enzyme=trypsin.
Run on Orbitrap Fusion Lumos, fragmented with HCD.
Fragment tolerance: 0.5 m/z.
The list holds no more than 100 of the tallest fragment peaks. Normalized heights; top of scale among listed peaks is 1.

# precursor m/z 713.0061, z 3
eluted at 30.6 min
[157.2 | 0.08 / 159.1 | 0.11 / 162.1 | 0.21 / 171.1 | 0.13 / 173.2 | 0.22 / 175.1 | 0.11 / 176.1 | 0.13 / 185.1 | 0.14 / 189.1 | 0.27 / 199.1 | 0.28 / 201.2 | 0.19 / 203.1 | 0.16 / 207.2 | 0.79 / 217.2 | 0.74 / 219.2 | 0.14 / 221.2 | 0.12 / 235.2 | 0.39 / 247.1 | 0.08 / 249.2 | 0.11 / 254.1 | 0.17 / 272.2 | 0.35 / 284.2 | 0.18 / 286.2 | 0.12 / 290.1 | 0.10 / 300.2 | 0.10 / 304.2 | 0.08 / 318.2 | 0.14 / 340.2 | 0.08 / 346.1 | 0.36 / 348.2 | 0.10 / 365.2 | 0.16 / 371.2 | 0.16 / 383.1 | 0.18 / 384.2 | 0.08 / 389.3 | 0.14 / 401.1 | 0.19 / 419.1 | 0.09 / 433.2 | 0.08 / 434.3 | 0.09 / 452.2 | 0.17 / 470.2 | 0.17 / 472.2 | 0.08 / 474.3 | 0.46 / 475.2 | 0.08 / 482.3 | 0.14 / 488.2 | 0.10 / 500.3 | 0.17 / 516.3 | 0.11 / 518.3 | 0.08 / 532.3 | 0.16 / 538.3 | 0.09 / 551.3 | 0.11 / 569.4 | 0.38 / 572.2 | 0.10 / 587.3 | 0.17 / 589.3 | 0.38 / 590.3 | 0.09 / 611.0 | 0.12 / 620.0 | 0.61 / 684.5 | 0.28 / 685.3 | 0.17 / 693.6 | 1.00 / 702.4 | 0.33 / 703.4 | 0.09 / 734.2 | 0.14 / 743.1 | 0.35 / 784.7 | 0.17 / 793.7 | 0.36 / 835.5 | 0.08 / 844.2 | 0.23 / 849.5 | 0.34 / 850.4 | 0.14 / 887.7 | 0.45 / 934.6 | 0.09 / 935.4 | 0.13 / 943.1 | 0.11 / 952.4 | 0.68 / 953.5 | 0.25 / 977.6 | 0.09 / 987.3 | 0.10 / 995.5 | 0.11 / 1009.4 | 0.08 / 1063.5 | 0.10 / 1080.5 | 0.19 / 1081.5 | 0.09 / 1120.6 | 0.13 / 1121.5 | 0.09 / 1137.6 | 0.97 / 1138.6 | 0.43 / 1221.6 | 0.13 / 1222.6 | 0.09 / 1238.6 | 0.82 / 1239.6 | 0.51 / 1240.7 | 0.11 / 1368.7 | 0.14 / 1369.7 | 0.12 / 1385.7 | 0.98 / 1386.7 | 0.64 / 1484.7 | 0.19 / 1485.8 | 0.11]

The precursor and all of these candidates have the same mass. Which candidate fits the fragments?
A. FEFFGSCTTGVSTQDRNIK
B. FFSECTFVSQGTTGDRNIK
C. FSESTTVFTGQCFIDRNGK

Candidate C, FSESTTVFTGQCFIDRNGK.

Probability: 99%
Assigned peaks: {"a2": 207.2, "b2-18": 217.2, "b2": 235.2, "y3-18": 300.2, "y3": 318.2, "b3-18": 346.1, "b4-18": 433.2, "y4": 474.3, "y4+i": 475.2, "y10^2": 569.4, "y5": 589.3, "y5+i": 590.3, "y11^2": 620.0, "y12^2": 693.6, "y6": 702.4, "y6+i": 703.4, "y13^2": 743.1, "y14^2": 793.7, "y15^2": 844.2, "y7": 849.5, "y7+i": 850.4, "y16^2": 887.7, "y8": 952.4, "y8+i": 953.5, "y18^2": 995.5, "y9": 1080.5, "y9+i": 1081.5, "y10-17": 1120.6, "y10-17+i": 1121.5, "y10": 1137.6, "y10+i": 1138.6, "y11-17": 1221.6, "y11-17+i": 1222.6, "y11": 1238.6, "y11+i": 1239.6, "y12": 1385.7, "y12+i": 1386.7, "y13": 1484.7, "y13+i": 1485.8}